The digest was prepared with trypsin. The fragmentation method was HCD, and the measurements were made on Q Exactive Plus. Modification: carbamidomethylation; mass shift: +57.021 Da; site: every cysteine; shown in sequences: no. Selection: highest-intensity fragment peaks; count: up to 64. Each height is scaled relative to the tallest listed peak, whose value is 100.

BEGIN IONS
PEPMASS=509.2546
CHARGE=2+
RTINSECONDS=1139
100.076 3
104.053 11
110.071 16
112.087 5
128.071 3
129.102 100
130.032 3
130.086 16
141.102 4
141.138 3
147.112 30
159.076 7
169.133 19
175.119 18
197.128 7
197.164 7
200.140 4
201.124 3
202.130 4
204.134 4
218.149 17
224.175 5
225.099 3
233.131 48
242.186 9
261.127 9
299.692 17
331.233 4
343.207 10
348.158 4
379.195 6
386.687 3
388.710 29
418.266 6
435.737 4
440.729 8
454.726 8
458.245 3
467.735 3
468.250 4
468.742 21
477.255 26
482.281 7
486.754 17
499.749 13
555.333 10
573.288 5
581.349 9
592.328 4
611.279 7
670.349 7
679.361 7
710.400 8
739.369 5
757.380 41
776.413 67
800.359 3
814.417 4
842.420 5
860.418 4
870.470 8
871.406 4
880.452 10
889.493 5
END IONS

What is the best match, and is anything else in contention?
* M[Oxidation]LSDHSLAK, firm

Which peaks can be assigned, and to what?
immonium M	104.053
immonium H	110.071
y1-H2O+	129.102
y1-NH3+	130.086
y1+	147.112
b2-CH4SO+	197.128
y2-H2O+	200.140
y2-NH3+	201.124
y2+	218.149
a2+	233.131
b2+	261.127
y3+	331.233
b3+	348.158
y7++	379.195
y4+	418.266
y8++	435.737
p-CH4SO++	477.255
y6+	670.349
y7-H2O+	739.369
y7+	757.380
b7+	800.359
y8+	870.470
Likely also present: KLPSSTTVGK, charge 2, m/z 509.30; its peaks: y2+ 204.134, b2+ 242.186, y6+ 592.328, y7+ 679.361, y8+ 776.413, y9+ 889.493